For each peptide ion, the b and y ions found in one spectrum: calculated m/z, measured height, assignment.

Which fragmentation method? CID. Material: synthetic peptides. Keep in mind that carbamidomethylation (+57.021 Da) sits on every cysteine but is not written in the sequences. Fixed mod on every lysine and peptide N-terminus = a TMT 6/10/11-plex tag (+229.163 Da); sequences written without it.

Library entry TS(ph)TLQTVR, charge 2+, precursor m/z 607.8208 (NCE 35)
175.119: 50 (y1)
274.187: 20 (y2)
331.218: 60 (b1)
359.216: 20 (y6^2+)
375.235: 120 (y3)
442.716: 10 (y7^2+)
498.216: 80 (b2)
503.294: 150 (y4)
599.264: 999 (b3)
616.378: 80 (y5)
712.348: 60 (b4)
717.425: 340 (y6)
840.407: 130 (b5)
884.424: 10 (y7)
941.454: 30 (b6)
1040.523: 40 (b7)

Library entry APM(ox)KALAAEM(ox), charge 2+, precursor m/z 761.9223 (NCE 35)
295.096: 10 (y2)
301.207: 180 (b1)
366.133: 20 (y3)
437.170: 20 (y4)
487.299: 50 (b5^2+)
543.841: 230 (b6^2+)
545.295: 10 (b3)
550.254: 20 (y5)
579.359: 310 (b7^2+)
611.822: 100 (y9^2+)
614.878: 350 (b8^2+)
621.291: 10 (y6)
679.399: 999 (b9^2+)
902.553: 20 (b4)
973.591: 40 (b5)
978.549: 10 (y7)
1086.675: 50 (b6)
1157.712: 60 (b7)
1222.637: 190 (y9)
1228.749: 40 (b8)
1357.791: 10 (b9)

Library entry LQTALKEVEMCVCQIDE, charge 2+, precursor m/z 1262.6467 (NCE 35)
471.313: 40 (b2)
572.361: 20 (b3)
643.398: 50 (b4)
664.261: 20 (y5)
671.429: 70 (b8^2+)
735.950: 160 (b9^2+)
756.482: 70 (b5)
801.470: 100 (b10^2+)
881.486: 260 (b11^2+)
923.360: 20 (y7)
931.020: 180 (b12^2+)
941.452: 10 (y13^2+)
1011.035: 280 (b13^2+)
1054.400: 30 (y8)
1075.065: 899 (b14^2+)
1113.740: 130 (b6)
1131.607: 480 (b15^2+)
1183.443: 20 (y9)
1189.120: 999 (b16^2+)
1242.782: 110 (b7)
1341.851: 160 (b8)
1470.893: 190 (b9)
1601.934: 140 (b10)
1761.964: 50 (b11)
1768.812: 50 (y12)
1861.033: 80 (b12)
1881.896: 20 (y13)

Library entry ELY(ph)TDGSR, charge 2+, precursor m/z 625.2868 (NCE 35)
262.151: 30 (y2)
319.172: 699 (y3)
359.213: 80 (b1)
434.199: 30 (y4)
472.297: 40 (b2)
535.247: 40 (y5)
715.327: 40 (b3)
778.277: 30 (y6)
816.374: 30 (b4)
891.361: 80 (y7)
931.401: 999 (b5)
988.423: 40 (b6)
1075.455: 60 (b7)

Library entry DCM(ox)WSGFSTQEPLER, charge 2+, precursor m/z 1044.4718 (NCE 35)
514.298: 999 (y4)
959.479: 250 (y8)
1163.569: 250 (y10)
1250.601: 500 (y11)
1436.680: 250 (y12)
1574.645: 500 (b11)